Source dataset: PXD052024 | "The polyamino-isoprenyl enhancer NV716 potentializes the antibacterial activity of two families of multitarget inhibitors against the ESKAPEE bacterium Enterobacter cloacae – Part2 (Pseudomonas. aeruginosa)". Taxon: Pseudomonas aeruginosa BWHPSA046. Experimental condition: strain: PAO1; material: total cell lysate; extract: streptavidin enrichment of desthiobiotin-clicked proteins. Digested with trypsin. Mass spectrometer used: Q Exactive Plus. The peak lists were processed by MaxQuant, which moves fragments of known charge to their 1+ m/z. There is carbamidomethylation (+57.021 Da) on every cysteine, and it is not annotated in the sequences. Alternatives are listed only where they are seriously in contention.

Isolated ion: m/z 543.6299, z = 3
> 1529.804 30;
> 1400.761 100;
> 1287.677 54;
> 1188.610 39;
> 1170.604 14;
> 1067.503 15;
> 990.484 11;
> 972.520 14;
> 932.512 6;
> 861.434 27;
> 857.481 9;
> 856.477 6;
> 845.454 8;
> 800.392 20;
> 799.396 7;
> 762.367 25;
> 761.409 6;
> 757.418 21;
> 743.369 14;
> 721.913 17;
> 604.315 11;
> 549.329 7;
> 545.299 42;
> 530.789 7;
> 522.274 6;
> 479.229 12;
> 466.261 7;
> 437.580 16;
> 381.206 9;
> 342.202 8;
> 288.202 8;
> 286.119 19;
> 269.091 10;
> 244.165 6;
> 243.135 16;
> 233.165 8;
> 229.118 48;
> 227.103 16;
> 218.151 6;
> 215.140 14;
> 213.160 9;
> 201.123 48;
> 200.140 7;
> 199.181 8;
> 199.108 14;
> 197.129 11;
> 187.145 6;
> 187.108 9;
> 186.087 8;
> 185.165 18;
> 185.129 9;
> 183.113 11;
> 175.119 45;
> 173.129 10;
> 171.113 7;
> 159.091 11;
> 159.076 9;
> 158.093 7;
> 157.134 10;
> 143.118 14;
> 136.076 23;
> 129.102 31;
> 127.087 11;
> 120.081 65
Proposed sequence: VELVEQGIPDAFRR [confident]
Molecular formula: C72H117N21O22
Monoisotopic mass: 1627.8682 Da
Mass error: -0.2 ppm
Cleavages seen: 8 of 13
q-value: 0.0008
Measured neutral mass: 1627.868 Da
Ions assigned: 120.08 (imm(F)) | 143.12 (internal GI-CO) | 158.09 (y1-NH3) | 171.11 (internal GI) | 175.12 (y1) | 185.17 (internal LV-CO) | 186.09 (internal QG) | 201.12 (a2) | 213.16 (internal LV) | 215.14 (internal EL-CO) | 229.12 (b2) | 243.14 (internal EL) | 342.20 (b3) | 381.21 (y6++) | 466.26 (y8++) | 549.33 (y4) | 761.41 (y6) | 856.48 (y7-H2O) | 1170.60 (y10-H2O) | 1188.61 (y10) | 1287.68 (y11) | 1400.76 (y12) | 1529.80 (y13)